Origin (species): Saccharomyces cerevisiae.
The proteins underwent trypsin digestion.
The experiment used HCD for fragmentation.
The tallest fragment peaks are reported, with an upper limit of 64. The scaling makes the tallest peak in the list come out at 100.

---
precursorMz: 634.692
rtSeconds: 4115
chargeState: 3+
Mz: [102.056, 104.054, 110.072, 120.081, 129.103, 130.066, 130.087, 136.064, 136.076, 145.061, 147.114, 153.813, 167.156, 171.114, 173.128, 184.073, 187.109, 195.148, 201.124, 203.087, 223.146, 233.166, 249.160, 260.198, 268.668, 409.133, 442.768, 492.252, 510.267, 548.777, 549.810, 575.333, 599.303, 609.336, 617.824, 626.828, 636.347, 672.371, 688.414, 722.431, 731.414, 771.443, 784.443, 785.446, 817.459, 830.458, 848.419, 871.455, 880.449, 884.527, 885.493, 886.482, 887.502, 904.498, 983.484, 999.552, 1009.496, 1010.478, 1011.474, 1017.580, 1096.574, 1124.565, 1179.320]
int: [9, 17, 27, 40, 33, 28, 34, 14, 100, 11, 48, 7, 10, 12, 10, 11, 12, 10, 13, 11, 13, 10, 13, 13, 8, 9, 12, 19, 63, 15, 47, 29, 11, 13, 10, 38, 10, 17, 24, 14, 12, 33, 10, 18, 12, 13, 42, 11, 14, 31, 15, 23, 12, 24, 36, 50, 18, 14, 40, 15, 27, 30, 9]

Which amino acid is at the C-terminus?
K = lysine.

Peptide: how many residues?
16 residues.

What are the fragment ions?
147.114 y1+
510.267 y4+
609.336 y5+
722.431 y6+
885.493 y7+
575.333 b5+
688.414 b6+
817.459 b7+
904.498 b8+
1017.580 b9+
129.103 y1-H2O+
130.087 y1-NH3+
492.252 y4-H2O+
599.303 y10-NH3++
886.482 b8-H2O+
999.552 b9-H2O+
173.128 int. SI-CO
201.124 int. SI
102.056 Imm-E
110.072 Imm-H
120.081 Imm-F
136.076 Imm-Y

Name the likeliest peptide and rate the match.
RAFSILESLYLVPEHK (confident, 99%)

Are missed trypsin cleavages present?
1, after R1.

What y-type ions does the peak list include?
y1, y4, y5, y6 and y7.

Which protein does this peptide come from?
DNA-directed RNA polymerase, mitochondrial (RPO41, P13433), residues 129 to 144.